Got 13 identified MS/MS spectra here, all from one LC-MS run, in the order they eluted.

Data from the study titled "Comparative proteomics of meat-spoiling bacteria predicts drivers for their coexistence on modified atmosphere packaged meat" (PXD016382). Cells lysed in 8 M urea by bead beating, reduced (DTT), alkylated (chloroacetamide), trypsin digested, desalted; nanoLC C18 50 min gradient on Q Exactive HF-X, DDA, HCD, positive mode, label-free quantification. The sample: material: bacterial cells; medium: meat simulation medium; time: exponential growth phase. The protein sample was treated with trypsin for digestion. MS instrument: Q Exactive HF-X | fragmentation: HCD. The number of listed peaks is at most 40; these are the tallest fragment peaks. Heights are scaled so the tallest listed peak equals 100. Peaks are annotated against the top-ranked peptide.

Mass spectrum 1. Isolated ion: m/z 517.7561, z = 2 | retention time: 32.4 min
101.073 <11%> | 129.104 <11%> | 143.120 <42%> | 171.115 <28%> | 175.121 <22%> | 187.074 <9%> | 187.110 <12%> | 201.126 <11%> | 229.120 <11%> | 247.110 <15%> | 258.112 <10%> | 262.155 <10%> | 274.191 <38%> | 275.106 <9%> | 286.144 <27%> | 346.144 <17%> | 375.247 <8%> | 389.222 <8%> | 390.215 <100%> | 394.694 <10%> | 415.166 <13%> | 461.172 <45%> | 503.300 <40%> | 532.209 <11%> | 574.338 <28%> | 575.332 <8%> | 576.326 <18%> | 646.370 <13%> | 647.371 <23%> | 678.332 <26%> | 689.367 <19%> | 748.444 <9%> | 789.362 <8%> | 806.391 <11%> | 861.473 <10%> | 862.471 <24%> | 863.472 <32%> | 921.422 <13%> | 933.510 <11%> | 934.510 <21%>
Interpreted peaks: 101.073 -> imm. Q; 175.121 -> y1; 201.126 -> a2; 229.120 -> b2; 274.191 -> y2; 389.222 -> y3; 394.694 -> y7-H2O(2+); 678.332 -> y6; 789.362 -> y7-NH3; 806.391 -> y7; 921.422 -> y8
Peptide matches:
1) LDQGTMDVR (prob. 99%)
Modifications: none
Precursor mass error: +11.0 ppm

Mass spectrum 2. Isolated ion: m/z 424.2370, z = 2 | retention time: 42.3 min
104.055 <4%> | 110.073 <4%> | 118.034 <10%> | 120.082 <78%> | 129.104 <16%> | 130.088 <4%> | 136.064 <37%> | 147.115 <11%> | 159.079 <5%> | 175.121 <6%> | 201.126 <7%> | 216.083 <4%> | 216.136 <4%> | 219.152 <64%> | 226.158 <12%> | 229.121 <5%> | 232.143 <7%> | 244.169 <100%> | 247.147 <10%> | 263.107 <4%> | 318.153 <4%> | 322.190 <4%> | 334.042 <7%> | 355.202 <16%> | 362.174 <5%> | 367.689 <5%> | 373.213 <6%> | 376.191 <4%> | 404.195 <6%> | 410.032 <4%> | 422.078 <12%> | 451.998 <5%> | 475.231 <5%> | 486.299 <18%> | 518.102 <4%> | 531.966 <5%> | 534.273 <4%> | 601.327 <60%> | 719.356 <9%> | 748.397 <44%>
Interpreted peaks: 120.082 -> imm. F; 129.104 -> y1-H2O; 130.088 -> y1-NH3; 147.115 -> y1; 201.126 -> int. DI-CO; 219.152 -> a2; 226.158 -> y2-H2O; 229.121 -> int. DI; 244.169 -> y2; 247.147 -> b2; 263.107 -> int. FD; 355.202 -> y3-H2O; 362.174 -> b3; 373.213 -> y3; 376.191 -> int. FDI; 486.299 -> y4; 601.327 -> y5; 748.397 -> y6
Peptide matches:
1) VFDIEPK (prob. 99%)
Modifications: none
Precursor mass error: +12.6 ppm

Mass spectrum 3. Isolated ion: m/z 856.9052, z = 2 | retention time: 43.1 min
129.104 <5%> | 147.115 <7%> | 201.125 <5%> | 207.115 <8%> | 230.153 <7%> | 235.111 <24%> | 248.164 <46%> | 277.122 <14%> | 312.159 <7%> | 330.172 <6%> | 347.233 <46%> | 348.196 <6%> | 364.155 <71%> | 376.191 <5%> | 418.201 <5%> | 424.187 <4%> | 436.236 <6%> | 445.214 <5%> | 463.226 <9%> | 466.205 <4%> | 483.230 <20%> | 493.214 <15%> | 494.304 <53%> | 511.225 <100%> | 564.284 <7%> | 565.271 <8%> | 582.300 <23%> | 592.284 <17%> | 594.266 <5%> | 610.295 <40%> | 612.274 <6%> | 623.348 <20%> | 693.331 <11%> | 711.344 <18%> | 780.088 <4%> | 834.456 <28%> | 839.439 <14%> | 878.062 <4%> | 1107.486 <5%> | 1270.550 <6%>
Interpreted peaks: 129.104 -> y1-H2O; 147.115 -> y1; 201.125 -> b2; 312.159 -> b3-H2O; 330.172 -> b3; 1107.486 -> y8; 1270.550 -> y9
Peptide matches:
1) ISEIYYQYNDNYK (prob. 90%)
Modifications: none
Precursor mass error: +13.4 ppm

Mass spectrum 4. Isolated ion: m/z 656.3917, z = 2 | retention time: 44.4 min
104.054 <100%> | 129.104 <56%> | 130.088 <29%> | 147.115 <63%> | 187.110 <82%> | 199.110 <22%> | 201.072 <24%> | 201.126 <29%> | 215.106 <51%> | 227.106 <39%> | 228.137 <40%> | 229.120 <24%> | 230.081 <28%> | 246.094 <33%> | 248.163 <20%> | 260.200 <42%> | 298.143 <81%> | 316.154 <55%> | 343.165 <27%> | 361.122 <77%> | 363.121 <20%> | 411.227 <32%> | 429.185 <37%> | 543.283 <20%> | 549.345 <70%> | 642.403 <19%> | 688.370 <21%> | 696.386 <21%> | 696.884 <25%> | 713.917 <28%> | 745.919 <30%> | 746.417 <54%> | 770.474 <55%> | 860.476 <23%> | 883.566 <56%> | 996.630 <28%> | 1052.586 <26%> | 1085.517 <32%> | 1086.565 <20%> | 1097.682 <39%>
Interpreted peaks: 129.104 -> y1-H2O; 130.088 -> y1-NH3; 147.115 -> y1; 187.110 -> a2; 215.106 -> b2; 260.200 -> y2; 298.143 -> b3-H2O; 316.154 -> b3; 411.227 -> b4-H2O; 549.345 -> y9(2+); 642.403 -> y5; 996.630 -> y8; 1052.586 -> b9; 1097.682 -> y9
Peptide matches:
1) DVTLLQRPELK (prob. 99%)
Modifications: none
Precursor mass error: +9.9 ppm

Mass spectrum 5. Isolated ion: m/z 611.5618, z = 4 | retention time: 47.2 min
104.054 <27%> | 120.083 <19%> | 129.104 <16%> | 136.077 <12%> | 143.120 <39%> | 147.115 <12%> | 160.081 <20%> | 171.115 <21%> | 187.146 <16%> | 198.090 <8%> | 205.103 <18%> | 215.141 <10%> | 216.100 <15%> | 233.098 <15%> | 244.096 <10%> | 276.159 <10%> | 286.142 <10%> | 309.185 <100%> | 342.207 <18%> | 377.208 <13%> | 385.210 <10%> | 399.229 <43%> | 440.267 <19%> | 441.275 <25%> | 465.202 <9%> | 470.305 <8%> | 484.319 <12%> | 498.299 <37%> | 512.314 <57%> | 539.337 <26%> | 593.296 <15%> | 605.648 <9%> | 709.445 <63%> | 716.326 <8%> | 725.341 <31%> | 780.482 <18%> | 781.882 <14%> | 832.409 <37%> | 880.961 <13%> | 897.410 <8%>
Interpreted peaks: 104.054 -> imm. M; 129.104 -> y1-H2O; 136.077 -> imm. Y; 147.115 -> y1; 205.103 -> a2; 233.098 -> b2; 440.267 -> y4; 539.337 -> y5; 709.445 -> y7; 780.482 -> y8
Peptide matches:
1) MTNESLYHTEIENTAGLVGHVK (prob. 90%)
Modifications: none
Precursor mass error: +13.6 ppm

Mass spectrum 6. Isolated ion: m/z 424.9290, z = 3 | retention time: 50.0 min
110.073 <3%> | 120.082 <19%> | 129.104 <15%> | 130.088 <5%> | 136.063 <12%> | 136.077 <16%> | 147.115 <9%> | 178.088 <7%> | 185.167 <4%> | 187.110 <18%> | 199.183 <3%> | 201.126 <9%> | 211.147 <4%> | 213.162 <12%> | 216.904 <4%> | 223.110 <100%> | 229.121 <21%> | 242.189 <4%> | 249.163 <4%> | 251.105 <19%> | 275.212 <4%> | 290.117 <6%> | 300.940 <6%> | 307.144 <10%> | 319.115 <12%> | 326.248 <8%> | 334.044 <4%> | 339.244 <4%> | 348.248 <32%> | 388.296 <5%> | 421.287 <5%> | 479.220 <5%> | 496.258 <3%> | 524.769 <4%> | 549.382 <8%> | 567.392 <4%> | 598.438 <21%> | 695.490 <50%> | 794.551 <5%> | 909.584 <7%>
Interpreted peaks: 129.104 -> y1-H2O; 130.088 -> y1-NH3; 136.077 -> imm. Y; 147.115 -> y1; 201.126 -> int. ID-CO; 211.147 -> int. PL; 223.110 -> a2; 229.121 -> int. ID; 242.189 -> int. LK; 251.105 -> b2; 275.212 -> y2; 348.248 -> y6(2+); 388.296 -> y3; 421.287 -> int. PPLL; 479.220 -> b4; 549.382 -> int. PPLLK; 598.438 -> y5; 695.490 -> y6; 794.551 -> y7; 909.584 -> y8
Peptide matches:
1) SYIDVPPLLKK (prob. 99%)
Modifications: none
Precursor mass error: +12.7 ppm

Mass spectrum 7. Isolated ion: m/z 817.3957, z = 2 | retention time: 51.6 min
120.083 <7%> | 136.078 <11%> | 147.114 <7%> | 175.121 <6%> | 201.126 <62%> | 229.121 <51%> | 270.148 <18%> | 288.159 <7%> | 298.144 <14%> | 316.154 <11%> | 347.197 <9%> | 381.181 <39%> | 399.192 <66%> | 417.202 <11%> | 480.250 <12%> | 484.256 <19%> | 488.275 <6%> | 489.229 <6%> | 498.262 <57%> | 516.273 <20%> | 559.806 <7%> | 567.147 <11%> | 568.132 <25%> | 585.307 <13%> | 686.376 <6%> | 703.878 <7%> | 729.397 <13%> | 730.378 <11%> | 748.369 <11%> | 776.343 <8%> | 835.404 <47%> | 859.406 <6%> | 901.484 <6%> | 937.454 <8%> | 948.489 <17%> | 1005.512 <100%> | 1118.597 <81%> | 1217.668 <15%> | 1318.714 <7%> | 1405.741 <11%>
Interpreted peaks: 120.083 -> imm. F; 136.078 -> imm. Y; 175.121 -> y1; 489.229 -> b4; 730.378 -> b6; 776.343 -> y6
Peptide matches:
1) (-17.03)-QTYLQLQHDFSDR (prob. 90%)
Modifications: cyclisation to pyroglutamate on the N-terminus
Precursor mass error: +14.4 ppm

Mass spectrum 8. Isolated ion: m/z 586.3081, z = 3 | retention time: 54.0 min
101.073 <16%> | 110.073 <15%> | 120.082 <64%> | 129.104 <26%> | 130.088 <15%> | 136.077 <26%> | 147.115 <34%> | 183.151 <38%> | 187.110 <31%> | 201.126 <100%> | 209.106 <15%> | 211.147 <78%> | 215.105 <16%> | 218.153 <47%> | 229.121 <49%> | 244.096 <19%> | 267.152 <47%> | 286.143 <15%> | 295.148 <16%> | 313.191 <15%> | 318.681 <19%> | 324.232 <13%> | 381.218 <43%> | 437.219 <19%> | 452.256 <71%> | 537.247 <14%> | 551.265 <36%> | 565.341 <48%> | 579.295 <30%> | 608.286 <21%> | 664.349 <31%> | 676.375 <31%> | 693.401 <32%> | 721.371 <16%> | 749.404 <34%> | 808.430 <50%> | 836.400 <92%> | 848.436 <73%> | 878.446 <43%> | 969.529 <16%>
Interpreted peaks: 101.073 -> imm. Q; 110.073 -> imm. H; 129.104 -> y1-H2O; 130.088 -> y1-NH3; 136.077 -> imm. Y; 147.115 -> y1; 201.126 -> a2; 209.106 -> int. AH; 218.153 -> y2; 229.121 -> b2; 244.096 -> int. DQ; 286.143 -> int. IGD; 313.191 -> int. QLA; 381.218 -> y3; 437.219 -> b4; 452.256 -> y4; 551.265 -> b5; 565.341 -> y5; 664.349 -> b6; 676.375 -> y6-NH3; 693.401 -> y6; 721.371 -> b7; 808.430 -> y7; 836.400 -> b8
Peptide matches:
1) DLAHNIGDLDQLAYAK (prob. 99%)
Modifications: none
Precursor mass error: +13.3 ppm

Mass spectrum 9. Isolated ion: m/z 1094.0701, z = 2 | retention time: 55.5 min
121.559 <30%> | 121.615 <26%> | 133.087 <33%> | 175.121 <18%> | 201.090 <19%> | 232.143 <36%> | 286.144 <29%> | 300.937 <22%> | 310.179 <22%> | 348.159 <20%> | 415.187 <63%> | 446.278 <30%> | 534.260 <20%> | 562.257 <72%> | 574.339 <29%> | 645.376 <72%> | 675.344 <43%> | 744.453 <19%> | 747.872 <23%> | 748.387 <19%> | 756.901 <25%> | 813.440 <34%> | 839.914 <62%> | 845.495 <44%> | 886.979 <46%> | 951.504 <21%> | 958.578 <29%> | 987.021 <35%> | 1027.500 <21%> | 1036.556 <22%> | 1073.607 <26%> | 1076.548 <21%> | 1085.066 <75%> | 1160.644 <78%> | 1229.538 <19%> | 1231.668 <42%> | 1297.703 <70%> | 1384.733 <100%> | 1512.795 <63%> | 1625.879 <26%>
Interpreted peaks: 175.121 -> y1; 201.090 -> int. AE; 232.143 -> y2; 286.144 -> b3; 348.159 -> int. AEF; 415.187 -> b4; 446.278 -> y4; 534.260 -> a5; 562.257 -> b5; 574.339 -> y5; 645.376 -> y6; 675.344 -> b6; 748.387 -> y14-NH3(2+); 756.901 -> y14(2+); 813.440 -> y15(2+); 845.495 -> y8; 886.979 -> y16(2+); 951.504 -> y17(2+); 958.578 -> y9; 987.021 -> y18(2+); 1027.500 -> b9; 1036.556 -> y19(2+); 1073.607 -> y10; 1085.066 -> p-H2O(2+); 1160.644 -> y11; 1297.703 -> y12; 1384.733 -> y13; 1512.795 -> y14; 1625.879 -> y15
Peptide matches:
1) DVAEFIQSHSDITVAQTIGR (prob. 99%)
Modifications: none
Precursor mass error: +13.2 ppm

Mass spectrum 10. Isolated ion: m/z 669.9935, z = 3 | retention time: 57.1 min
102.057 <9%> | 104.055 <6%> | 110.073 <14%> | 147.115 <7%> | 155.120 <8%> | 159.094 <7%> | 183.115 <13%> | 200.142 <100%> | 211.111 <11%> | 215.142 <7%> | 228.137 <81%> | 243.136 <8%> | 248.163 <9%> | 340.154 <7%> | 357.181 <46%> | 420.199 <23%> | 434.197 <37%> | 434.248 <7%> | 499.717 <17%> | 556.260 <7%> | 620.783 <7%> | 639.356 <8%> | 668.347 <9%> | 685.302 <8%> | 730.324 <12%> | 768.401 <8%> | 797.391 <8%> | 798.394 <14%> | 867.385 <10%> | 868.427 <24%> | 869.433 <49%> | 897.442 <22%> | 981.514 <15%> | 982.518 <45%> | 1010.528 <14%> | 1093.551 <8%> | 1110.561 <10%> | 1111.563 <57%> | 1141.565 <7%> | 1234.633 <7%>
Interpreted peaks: 102.057 -> imm. E; 104.055 -> imm. M; 110.073 -> imm. H; 434.197 -> b7(2+); 499.717 -> b8(2+); 556.260 -> b9(2+); 620.783 -> b10(2+); 639.356 -> y5; 685.302 -> b11(2+); 730.324 -> b6; 768.401 -> y6; 867.385 -> b7; 897.442 -> y7; 1010.528 -> y8; 1141.565 -> y9
Peptide matches:
1) (-17.03)-QREEFGHMIEEYITSR (prob. 90%)
Modifications: cyclisation to pyroglutamate on the N-terminus
Precursor mass error: +21.4 ppm
Another precursor seems to contribute: NLEIAESFWTK, 2+, precursor 669.35. Ions: 147.115 -> y1; 228.137 -> b2; 248.163 -> y2; 357.181 -> b3; 434.248 -> y3; 668.347 -> y5; 797.391 -> y6; 868.427 -> y7; 981.514 -> y8; 1110.561 -> y9

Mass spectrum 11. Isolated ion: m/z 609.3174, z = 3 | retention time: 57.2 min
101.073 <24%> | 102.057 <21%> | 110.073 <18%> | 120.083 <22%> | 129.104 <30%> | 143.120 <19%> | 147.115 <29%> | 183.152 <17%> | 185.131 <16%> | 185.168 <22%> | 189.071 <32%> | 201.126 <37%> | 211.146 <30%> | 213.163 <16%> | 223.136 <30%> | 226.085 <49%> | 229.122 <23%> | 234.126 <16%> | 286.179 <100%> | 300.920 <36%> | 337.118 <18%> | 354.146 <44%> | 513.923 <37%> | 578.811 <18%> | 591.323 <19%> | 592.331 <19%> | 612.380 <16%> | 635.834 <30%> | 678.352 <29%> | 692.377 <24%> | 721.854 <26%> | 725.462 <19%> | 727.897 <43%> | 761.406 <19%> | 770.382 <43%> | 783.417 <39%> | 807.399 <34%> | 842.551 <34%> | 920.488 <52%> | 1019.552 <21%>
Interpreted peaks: 101.073 -> imm. Q; 102.057 -> a1; 110.073 -> imm. H; 129.104 -> y1-H2O; 147.115 -> y1; 185.131 -> int. AL; 185.168 -> int. VL-CO; 213.163 -> int. VL; 226.085 -> b2-H2O; 354.146 -> b3-H2O; 578.811 -> y10(2+); 591.323 -> y5; 635.834 -> y11(2+); 678.352 -> y6; 692.377 -> y12(2+); 727.897 -> y13(2+); 783.417 -> y14-NH3(2+); 807.399 -> y7; 920.488 -> y8; 1019.552 -> y9
Peptide matches:
1) ENQALNHVLESMLAEK (prob. 99%)
Modifications: none
Precursor mass error: +14.4 ppm

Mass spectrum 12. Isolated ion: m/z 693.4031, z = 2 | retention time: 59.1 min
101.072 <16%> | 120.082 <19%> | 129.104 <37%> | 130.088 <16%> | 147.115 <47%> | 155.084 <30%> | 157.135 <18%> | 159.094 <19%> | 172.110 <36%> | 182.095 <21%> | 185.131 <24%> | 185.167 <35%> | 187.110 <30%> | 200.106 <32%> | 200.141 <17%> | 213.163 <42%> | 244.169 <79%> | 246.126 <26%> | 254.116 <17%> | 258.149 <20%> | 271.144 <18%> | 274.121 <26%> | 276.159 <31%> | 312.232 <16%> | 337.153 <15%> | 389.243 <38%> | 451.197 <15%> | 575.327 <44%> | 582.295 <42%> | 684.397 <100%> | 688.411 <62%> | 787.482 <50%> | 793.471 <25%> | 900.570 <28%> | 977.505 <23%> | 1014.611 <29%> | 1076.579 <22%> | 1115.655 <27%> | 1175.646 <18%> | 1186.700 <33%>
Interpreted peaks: 101.072 -> a1; 129.104 -> y1-H2O; 130.088 -> y1-NH3; 147.115 -> y1; 159.094 -> imm. W; 172.110 -> a2; 182.095 -> b2-H2O; 185.167 -> int. LV-CO; 200.106 -> b2; 213.163 -> int. LV; 254.116 -> b3-NH3; 258.149 -> y2-H2O; 271.144 -> b3; 276.159 -> y2; 389.243 -> y3; 575.327 -> y4; 582.295 -> b6-NH3; 684.397 -> p-H2O(2+); 688.411 -> y5; 787.482 -> y6; 793.471 -> b8-H2O; 900.570 -> y7; 1014.611 -> y8; 1115.655 -> y9; 1186.700 -> y10
Peptide matches:
1) QAATNLVLWLEK (prob. 99%)
Modifications: none
Precursor mass error: +14.6 ppm

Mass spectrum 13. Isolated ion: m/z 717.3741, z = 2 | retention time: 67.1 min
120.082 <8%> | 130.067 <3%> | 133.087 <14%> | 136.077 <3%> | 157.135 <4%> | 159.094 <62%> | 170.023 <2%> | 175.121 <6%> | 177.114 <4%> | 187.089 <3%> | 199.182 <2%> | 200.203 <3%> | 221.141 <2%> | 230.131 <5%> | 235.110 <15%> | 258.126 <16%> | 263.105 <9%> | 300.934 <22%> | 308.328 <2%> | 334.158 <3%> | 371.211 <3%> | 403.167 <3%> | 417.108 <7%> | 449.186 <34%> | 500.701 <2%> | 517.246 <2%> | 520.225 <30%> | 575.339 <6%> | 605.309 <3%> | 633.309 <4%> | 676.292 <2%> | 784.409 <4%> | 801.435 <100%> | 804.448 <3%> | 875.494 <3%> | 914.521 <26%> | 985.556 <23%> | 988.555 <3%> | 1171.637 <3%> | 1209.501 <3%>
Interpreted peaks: 120.082 -> imm. F; 159.094 -> imm. W; 175.121 -> y1; 230.131 -> int. WA-CO; 235.110 -> a2; 258.126 -> int. WA; 263.105 -> b2; 334.158 -> int. FW; 371.211 -> int. WAL; 449.186 -> b3; 520.225 -> b4; 575.339 -> y4; 633.309 -> b5; 784.409 -> y6-NH3; 801.435 -> y6; 914.521 -> y7; 985.556 -> y8; 1171.637 -> y9
Peptide matches:
1) DFWALPETWLR (prob. 99%)
Modifications: none
Precursor mass error: +13.7 ppm